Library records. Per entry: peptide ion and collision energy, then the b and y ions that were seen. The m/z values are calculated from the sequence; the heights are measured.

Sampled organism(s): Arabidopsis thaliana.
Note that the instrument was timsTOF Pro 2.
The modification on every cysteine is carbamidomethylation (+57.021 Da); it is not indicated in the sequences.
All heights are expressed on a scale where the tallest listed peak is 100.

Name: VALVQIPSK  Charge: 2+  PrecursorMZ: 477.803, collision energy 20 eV
331.198 40 = y3
444.282 56 = y4
511.324 23 = b5
572.340 75 = y5
624.408 100 = b6
671.409 81 = y6
784.493 93 = y7
855.530 8 = y8

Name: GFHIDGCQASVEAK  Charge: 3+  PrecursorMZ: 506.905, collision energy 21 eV
342.156 19 = b3
446.261 100 = y4
458.193 97 = b8²⁺
533.293 75 = y5
604.330 92 = y6
627.289 97 = b6
732.389 87 = y7
787.319 45 = b7
915.378 78 = b8

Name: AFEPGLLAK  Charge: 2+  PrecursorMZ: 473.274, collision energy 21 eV
219.113 62 = b2
331.234 63 = y3
598.392 80 = y6
727.435 100 = y7
728.398 62 = b7
874.503 28 = y8

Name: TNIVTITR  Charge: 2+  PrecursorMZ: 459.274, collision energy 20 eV
216.098 43 = b2
329.182 68 = b3
389.251 30 = y3
428.250 39 = b4
490.298 100 = y4
529.298 11 = b5
589.367 83 = y5
642.382 16 = b6
702.451 74 = y6
816.494 18 = y7

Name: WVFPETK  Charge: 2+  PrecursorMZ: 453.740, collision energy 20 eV
377.203 87 = y3
474.256 60 = y4
621.324 100 = y5
659.319 46 = b5
720.393 50 = y6

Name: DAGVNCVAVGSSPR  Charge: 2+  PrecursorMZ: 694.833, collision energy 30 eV
343.161 45 = b4
446.236 39 = y4
457.204 28 = b5
503.257 61 = y5
602.326 53 = y6
673.363 32 = y7
716.303 100 = b7
932.462 74 = y9
1046.505 56 = y10

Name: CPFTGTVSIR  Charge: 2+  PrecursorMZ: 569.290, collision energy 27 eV
405.159 93 = b3
474.303 75 = y4
506.207 85 = b4
632.373 49 = y6
664.276 46 = b6
733.420 96 = y7
763.344 56 = b7
880.489 100 = y8
977.541 42 = y9

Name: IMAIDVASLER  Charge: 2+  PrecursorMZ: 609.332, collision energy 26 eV
316.169 82 = b3
429.253 60 = b4
504.278 76 = y4
544.280 70 = b5
575.315 85 = y5
674.383 51 = y6
714.385 82 = b7
789.410 90 = y7
902.494 66 = y8
973.531 100 = y9
1104.572 62 = y10

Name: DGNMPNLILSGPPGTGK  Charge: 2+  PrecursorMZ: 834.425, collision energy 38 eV
287.099 100 = b3
418.139 64 = b4
556.309 49 = y6
613.330 49 = y7
629.235 89 = b6
700.362 34 = y8
742.319 45 = b7
813.446 66 = y9
855.403 41 = b8
926.531 56 = y10
1055.519 23 = b10
1112.541 28 = b11
1153.658 47 = y12
1250.710 98 = y13
1381.751 44 = y14

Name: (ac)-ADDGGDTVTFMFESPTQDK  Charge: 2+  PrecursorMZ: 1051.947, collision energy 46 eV
262.140 40 = y2
401.130 12 = b4
458.152 33 = b5
491.246 25 = y4
573.179 33 = b6
588.299 15 = y5
674.226 100 = b7
675.331 61 = y6
773.295 27 = b8
804.373 47 = y7
874.342 30 = b9
951.442 43 = y8
1021.411 25 = b10
1082.482 33 = y9
1152.451 31 = b11
1229.551 30 = y10
1299.520 21 = b12
1330.598 22 = y11
1429.667 39 = y12
1530.714 46 = y13

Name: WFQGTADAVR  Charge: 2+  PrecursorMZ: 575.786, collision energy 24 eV
345.224 65 = y3
462.214 61 = b3
531.289 70 = y5
632.336 16 = y6
689.358 99 = y7
817.416 66 = y8
964.485 100 = y9

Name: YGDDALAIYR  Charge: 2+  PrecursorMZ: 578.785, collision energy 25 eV
336.119 68 = b3
338.182 66 = y2
451.146 71 = b4
451.266 34 = y3
522.183 45 = b5
522.303 100 = y4
635.267 92 = b6
635.388 96 = y5
706.425 79 = y6
819.388 7 = b8
821.452 79 = y7
936.479 82 = y8
982.452 8 = b9
993.500 40 = y9